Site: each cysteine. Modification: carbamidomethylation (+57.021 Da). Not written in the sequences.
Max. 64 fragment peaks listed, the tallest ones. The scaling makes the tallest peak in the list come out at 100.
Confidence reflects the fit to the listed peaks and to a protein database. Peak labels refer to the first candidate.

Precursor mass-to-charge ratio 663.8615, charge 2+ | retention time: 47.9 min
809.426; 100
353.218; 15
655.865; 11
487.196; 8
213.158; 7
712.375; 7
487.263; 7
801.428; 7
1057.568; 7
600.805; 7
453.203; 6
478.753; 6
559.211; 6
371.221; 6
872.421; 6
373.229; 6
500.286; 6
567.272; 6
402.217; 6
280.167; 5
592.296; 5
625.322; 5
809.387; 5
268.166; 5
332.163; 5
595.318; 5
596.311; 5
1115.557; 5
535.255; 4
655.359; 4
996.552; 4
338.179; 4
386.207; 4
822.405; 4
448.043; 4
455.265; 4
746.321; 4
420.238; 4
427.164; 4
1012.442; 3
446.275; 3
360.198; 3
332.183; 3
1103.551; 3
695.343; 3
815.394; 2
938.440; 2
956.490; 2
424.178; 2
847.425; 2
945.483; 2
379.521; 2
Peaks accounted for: 386.207 y3 +PNR, 487.263 y4 +T, 655.359 y6 +PA, 712.375 y7 +G, 809.426 y8 +P, 956.490 y9 +F, 478.753 y9(2+), 213.158 b2 +LV, 695.343 y7-NH3, 353.218 b4-H2O, 500.286 b5-H2O
Best hit: LVSAFPGPATPNR, confident
Error: -0.6 ppm | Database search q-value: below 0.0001 | Protein match: Homogentisate 1,2-dioxygenase (hmgA, B8H072) | Protein positions: 78-90 | Observed mass: 1325.708 Da | Residues whose order the peaks leave open: L1-V2, S3-A4, P8-A9, P11-R13

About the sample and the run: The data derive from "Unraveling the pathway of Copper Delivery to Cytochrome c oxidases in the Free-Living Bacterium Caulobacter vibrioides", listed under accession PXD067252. Sample organism: Caulobacter vibrioides NA1000. Sample details: strain: NA1000; material: whole cells. The digest was prepared with trypsin. Measured on timsTOF Pro.